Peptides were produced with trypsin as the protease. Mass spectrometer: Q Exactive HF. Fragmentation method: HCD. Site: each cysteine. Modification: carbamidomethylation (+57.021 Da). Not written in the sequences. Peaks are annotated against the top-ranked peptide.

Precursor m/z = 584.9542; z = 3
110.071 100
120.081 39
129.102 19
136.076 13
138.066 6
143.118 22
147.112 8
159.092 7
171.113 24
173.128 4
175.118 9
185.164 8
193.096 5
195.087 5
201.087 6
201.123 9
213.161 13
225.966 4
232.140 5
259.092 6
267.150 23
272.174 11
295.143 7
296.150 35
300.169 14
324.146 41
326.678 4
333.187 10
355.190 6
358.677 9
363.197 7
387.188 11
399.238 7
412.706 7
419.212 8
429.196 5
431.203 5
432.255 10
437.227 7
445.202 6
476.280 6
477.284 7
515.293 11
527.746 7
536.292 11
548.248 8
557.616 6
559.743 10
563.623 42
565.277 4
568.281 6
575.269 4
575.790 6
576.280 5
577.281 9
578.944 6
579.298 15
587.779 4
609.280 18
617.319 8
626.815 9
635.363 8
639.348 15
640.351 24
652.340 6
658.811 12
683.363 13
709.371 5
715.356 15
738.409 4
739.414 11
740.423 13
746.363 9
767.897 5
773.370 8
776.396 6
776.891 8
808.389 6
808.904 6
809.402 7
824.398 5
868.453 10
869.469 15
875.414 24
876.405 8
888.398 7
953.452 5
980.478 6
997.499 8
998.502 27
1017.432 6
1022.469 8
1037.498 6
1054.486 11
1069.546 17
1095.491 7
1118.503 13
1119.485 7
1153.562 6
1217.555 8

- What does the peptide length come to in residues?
  It contains 15 residues.

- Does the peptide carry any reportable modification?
  Yes; oxidation on M11.

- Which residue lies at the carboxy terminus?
  Arginine (R).

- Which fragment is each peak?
  175.118 is y1, 232.140 is y2, 333.187 is y3, 432.255 is y4, 358.677 is y6++, 773.370 is y7, 387.188 is y7++, 888.398 is y8, 1017.432 is y9, 559.743 is y10++, 1217.555 is y11, 609.280 is y11++, 658.811 is y12++, 715.356 is y13++, 808.389 is y14++, 324.146 is b2, 437.227 is b3, 536.292 is b4, 635.363 is b5, 980.478 is b8, 1037.498 is b9, 587.779 is b10++, 515.293 is y5-CH4SO, 326.678 is y6-CH4SO++, 709.371 is y7-CH4SO, 355.190 is y7-CH4SO++, 824.398 is y8-CH4SO, 1054.486 is y10-CH4SO, 527.746 is y10-CH4SO++, 577.281 is y11-CH4SO++, 626.815 is y12-CH4SO++, 776.396 is y14-CH4SO++, 419.212 is b3-H2O, 296.150 is a2, 563.623 is precursor-CH4SO+++, 578.944 is precursor-H2O+++, 399.238 is int WLV, 110.071 is immonium H, 159.092 is immonium W, 776.891 is y14-CH4SO++ isotope

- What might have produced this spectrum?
  HWLVVTEDGHM(ox)VTGR
P(correct): 99%
Probably mixed in: VAEEVYLSTR/2 at m/z 583.80, with 171.113 is b2, 363.197 is y3, 429.196 is b4, 476.280 is y4, 738.409 is y6